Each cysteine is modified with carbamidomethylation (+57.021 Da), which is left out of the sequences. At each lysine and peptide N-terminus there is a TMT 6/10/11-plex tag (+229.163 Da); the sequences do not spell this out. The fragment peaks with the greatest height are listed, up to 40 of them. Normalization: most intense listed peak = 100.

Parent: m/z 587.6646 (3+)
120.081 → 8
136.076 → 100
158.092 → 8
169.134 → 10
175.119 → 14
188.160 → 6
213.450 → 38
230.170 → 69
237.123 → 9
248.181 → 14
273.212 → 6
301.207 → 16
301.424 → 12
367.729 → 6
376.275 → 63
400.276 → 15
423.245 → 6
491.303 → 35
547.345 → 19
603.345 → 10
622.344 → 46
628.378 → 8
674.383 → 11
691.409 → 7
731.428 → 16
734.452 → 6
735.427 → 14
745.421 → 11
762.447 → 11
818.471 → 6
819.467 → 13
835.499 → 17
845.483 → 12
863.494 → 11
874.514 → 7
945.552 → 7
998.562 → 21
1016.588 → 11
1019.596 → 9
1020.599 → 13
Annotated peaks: 376.275 (y1 +K) | 491.303 (y2 +D) | 622.344 (y3 +M) | 735.427 (y4 +L) | 691.409 (b4) | 762.447 (b5 +A) | 863.494 (b6 +T) | 603.345 (b3-NH3) | 674.383 (b4-NH3) | 745.421 (b5-NH3) | 845.483 (b6-H2O) | 423.245 (b6-H2O^2) | 734.452 (a5) | 835.499 (a6) | 120.081 (imm. F) | 136.076 (imm. Y) | 230.170 (cleaved tag)
Candidate: RFSAATYLMDK [0.99]
Mods: only the fixed ones | Calculated monoisotopic mass: 1759.9697 Da | Mass error: +1.3 ppm | Backbone bonds with an ion: 7 of 10 | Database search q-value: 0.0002 | Protein: Rab3 GTPase-activating protein non-catalytic subunit (Rab3gap2, Q8BMG7) | Residues: 1043-1053 | Taxon: Mus musculus | Neutral mass: 1759.972 Da

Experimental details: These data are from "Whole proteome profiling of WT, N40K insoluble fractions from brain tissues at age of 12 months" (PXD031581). The sample analysed here came from Mus musculus. Conditions of this sample: run type: fraction series; material: hippocampus; time: 12 months of age; extract: RIPA-insoluble fraction (8 M urea, 2% SDS); tmt mix: wild type and N40K transgenic; fraction: 25. The digesting enzyme was trypsin. Acquired on Q Exactive HF with HCD.